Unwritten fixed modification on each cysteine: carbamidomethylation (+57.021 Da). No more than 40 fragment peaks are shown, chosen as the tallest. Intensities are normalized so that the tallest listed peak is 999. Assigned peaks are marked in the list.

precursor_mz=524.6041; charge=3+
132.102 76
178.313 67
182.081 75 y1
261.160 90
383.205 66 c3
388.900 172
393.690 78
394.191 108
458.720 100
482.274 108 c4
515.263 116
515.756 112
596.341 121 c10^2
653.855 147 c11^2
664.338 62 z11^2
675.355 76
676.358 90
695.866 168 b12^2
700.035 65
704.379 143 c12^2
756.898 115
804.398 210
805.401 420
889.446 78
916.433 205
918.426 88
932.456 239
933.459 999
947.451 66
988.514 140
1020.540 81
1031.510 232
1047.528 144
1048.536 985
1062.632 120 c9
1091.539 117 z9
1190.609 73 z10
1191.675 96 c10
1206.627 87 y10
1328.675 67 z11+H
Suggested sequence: DLHVKPLLEEDTY, 99%
Formula: C71H110N16O24
Error: +1.6 ppm
Intensity explained: 22%
Bond coverage: 7 of 12
From protein: Glutamyl aminopeptidase (ENPEP, Q07075)
Species: Homo sapiens
Precursor neutral mass: 1570.790 Da

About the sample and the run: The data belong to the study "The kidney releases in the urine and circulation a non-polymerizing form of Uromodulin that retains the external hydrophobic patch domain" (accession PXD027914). Sample origin: Homo sapiens. The sample: method: Orbitrap Fusion Lumos, chymotrypsin digest, EThcD. Proteins were digested with chymotrypsin. Fragmentation used: EThcD.